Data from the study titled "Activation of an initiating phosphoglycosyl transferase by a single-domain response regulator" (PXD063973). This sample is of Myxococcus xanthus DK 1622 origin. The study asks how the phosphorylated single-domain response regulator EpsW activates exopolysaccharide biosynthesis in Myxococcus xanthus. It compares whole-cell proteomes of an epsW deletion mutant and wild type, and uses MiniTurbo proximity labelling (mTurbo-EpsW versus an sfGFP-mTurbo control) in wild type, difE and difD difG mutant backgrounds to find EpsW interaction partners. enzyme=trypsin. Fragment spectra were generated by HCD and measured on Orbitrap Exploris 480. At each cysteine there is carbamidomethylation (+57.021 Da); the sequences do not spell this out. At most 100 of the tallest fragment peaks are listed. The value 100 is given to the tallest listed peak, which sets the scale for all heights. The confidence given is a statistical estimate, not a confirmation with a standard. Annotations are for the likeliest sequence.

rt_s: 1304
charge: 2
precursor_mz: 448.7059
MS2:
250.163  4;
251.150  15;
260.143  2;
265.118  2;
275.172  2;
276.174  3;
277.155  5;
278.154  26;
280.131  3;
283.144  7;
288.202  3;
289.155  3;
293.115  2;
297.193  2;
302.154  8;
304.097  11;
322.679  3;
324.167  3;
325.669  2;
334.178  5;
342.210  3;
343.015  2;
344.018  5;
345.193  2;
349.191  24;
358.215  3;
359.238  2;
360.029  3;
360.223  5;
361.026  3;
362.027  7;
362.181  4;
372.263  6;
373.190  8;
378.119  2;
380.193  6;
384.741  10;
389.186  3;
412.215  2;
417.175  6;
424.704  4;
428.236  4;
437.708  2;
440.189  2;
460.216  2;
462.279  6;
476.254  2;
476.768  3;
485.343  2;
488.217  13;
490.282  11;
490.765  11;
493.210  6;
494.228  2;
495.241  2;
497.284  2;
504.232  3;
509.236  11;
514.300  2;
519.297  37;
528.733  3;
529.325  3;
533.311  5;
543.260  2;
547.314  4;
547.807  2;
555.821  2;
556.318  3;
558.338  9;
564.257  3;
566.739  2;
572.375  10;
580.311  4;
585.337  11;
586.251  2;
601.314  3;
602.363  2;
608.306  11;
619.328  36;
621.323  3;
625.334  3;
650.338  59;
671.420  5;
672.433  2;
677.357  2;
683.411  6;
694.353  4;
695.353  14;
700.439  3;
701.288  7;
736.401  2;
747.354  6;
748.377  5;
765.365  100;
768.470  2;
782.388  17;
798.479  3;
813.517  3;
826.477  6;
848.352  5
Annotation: [(278.154, "y2+"), (349.191, "y3+"), (462.279, "y4+"), (519.297, "y5+"), (650.338, "y6+"), (325.669, "y6++"), (765.365, "y7+"), (378.119, "b3+"), (260.143, "y2-H2O+"), (747.354, "y7-H2O+"), (440.189, "precursor-NH3++"), (302.154, "internal MGL"), (304.097, "internal DMG"), (373.190, "internal MGLA")]
Matches:
#1 MDMGLAMK (confidence 99%)
Chemical formula: C36H65N9O11S3; Calculated monoisotopic mass: 895.3966 Da; Error: +0.8 ppm; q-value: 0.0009; Order not shown by the fragments: M7-K8